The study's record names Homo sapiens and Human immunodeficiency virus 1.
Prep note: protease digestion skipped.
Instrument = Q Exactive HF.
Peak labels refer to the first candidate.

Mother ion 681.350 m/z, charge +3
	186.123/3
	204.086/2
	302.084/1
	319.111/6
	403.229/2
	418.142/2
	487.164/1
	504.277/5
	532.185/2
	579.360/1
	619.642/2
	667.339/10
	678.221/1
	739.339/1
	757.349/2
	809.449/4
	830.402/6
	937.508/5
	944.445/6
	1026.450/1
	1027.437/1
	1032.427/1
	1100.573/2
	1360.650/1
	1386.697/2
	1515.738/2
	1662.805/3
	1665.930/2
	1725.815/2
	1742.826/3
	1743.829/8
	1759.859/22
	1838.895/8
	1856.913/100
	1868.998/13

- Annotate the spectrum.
  - y4+, 579.360
- y6+ +ET, 809.449
- y7+ +Q, 937.508
- y8+ +Y, 1100.573
- y11+ +ANT, 1386.697
- y12+ +E, 1515.738
- y13+ +F, 1662.805
- y14+ +P, 1759.859
- y15+ +P, 1856.913
- y15+++, 619.642
- b2+ +GK, 186.123
- y14-NH3+, 1742.826
- y15-H2O+, 1838.895

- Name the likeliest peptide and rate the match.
  1) GKPPFEANTYQETYKRI | 0.99